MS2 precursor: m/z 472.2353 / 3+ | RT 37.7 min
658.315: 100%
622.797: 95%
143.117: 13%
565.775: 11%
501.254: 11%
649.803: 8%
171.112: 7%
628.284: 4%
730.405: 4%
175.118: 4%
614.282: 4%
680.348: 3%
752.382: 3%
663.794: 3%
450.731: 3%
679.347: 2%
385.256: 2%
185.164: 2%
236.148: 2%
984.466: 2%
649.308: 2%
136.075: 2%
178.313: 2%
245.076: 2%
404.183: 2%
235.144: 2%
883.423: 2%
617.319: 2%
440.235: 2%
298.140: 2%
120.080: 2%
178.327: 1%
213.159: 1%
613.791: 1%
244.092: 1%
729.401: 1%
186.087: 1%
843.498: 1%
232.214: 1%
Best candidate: VANETMC[Nethylmaleimide]RPIR (prob. 0.99)
Mods: N-ethylmaleimide on C7
Mass error: -1.1 ppm
Intensity explained: 86%
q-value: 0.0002
Neutral mass: 1413.684 Da
Residues the ladder does not order: M6-R8, P9-I10
Fragment ions: 143.117 [a2] | 171.112 [b2] | 175.118 [y1] | 186.087 [int. AN] | 244.092 [int. NE] | 385.256 [y3] | 450.731 [y6^2] | 501.254 [y7^2] | 565.775 [y8^2] | 613.791 [y9-H2O^2] | 614.282 [y9-NH3^2] | 622.797 [y9^2] | 649.308 [y10-H2O^2] | 649.803 [y10-NH3^2] | 658.315 [y10^2] | 752.382 [y5-NH3] | 883.423 [y6-NH3] | 984.466 [y7-NH3]

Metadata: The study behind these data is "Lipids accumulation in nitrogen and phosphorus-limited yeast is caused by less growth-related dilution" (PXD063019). The study's record names Yarrowia lipolytica and Rhodotorula toruloides. Cleavage enzyme: trypsin. Method used for fragmentation: HCD.